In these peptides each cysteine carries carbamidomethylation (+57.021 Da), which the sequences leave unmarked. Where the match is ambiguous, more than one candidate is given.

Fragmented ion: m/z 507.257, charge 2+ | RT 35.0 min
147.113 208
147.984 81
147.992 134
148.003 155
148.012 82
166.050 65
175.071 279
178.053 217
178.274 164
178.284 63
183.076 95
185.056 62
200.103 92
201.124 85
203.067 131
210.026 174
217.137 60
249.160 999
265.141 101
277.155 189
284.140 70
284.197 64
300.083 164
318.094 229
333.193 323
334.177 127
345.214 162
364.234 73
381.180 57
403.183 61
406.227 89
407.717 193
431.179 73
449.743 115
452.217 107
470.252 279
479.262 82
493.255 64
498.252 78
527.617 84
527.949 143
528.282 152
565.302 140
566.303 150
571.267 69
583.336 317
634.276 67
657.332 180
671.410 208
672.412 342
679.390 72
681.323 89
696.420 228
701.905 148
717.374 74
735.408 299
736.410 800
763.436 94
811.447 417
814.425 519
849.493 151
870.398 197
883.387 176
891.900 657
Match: DSDLLHWK, probability 99%
Molecular formula: C46H68N12O14
Share of listed intensity explained: 30%
Bonds covered: 7 of 7
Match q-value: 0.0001
Neutral mass: 1012.499 Da
Residues whose order the peaks leave open: none
Matched peaks: y1 at 147.113, a2 at 175.071, b2-H2O at 185.056, b2 at 203.067, b3-H2O at 300.083, b3 at 318.094, y2 at 333.193, LLH internal at 364.234, a4 at 403.183, y6++ at 406.227, b4 at 431.179, y7++ at 449.743, y3 at 470.252, DLLH internal at 479.262, precursor-H2O++ at 498.252, y4-NH3 at 566.303, y4 at 583.336, y5-NH3 at 679.390, b6 at 681.323, y5 at 696.420, y6 at 811.447

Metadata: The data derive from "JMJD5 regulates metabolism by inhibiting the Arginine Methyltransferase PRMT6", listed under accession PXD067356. The study covers Homo sapiens and Mus musculus. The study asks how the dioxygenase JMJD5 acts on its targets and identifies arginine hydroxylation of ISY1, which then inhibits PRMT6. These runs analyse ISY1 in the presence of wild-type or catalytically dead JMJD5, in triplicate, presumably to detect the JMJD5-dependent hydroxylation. Recorded for this sample: genotype: JMJD5 wild type. The sample was digested using trypsin. The spectra come from Orbitrap Fusion Lumos, and fragmentation was by HCD.